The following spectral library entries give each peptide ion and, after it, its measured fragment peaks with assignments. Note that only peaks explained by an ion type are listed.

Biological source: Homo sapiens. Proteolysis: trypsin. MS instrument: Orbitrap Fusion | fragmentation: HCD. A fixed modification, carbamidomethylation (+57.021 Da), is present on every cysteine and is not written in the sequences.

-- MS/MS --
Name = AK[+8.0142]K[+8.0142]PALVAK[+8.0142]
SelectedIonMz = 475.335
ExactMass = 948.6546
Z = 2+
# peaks
137.116 1000 y1-H2O
155.126 92 y1
208.154 139 b2
226.164 78 y2
606.408 664 y6
742.518 310 y7
P(correct): 99%

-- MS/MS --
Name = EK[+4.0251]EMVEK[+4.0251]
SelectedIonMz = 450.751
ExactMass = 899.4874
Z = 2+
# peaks
133.127 1000 y1-H2O
134.111 238 y1-NH3
151.138 381 y1
229.118 114 internal VE
233.095 95 internal EM-CO
244.159 408 b2-H2O
261.090 130 internal EM
262.170 385 b2
280.180 256 y2
360.160 126 internal EMV
373.203 221 b3-H2O
379.249 203 y3
441.745 311 parent-H2O^2
504.244 158 b4-H2O
510.288 255 y4
603.310 116 b5-H2O
621.318 202 b5
639.332 676 y5
P(correct): 99%